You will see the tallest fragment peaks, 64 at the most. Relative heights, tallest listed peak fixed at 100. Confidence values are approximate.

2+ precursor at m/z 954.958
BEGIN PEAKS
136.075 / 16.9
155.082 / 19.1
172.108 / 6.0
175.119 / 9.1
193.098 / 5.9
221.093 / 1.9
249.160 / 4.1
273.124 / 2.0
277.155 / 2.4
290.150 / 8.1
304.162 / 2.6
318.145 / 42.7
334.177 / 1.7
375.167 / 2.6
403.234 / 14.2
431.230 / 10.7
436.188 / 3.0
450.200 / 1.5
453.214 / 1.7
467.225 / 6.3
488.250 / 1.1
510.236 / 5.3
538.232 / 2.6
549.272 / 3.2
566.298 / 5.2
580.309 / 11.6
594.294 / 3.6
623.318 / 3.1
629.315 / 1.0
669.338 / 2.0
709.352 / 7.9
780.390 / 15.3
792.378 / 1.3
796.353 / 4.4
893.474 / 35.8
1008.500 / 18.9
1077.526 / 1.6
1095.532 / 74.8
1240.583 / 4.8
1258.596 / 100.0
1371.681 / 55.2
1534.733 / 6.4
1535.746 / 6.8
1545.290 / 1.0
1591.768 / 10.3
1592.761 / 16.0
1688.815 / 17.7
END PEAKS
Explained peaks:
* 175.119 = y1 +R
* 304.162 = y2 +E
* 467.225 = y3 +Y
* 580.309 = y4 +L
* 709.352 = y5 +E
* 780.390 = y6 +A
* 893.474 = y7 +L
* 1008.500 = y8 +D
* 1095.532 = y9 +S
* 1258.596 = y10 +Y
* 1371.681 = y11 +L
* 1534.733 = y12 +Y
* 1591.768 = y13 +G
* 1688.815 = y14 +P
* 221.093 = b2 +GY
* 318.145 = b3 +P
* 375.167 = b4 +G
* 538.232 = b5 +Y
* 450.200 = y3-NH3
* 1077.526 = y9-H2O
* 1240.583 = y10-H2O
* 193.098 = a2
* 290.150 = a3
* 510.236 = a5
* 155.082 = int PG
* 249.160 = int YL-CO
* 277.155 = int YL
* 334.177 = int GYL
* 431.230 = int PGYL
* 594.294 = int PGYLY
* 136.075 = immonium Y
* 1535.746 = y12 13C
* 1592.761 = y13 13C
Top hit: GYPGYLYSDLAELYER
Estimated probability: 99%
Modifications: none | Theoretical neutral mass: 1907.8941 Da | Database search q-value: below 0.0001 | Observed mass: 1907.901 Da

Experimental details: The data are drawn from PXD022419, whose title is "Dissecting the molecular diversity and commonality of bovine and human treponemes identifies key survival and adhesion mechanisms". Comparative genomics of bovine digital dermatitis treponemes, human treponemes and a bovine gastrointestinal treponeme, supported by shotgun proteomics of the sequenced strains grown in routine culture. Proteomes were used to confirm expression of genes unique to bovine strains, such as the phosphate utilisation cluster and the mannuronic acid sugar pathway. Experimental condition: organism: Treponema phagedenis; material: cell pellet. Digestion: trypsin. Source instrument: Q Exactive.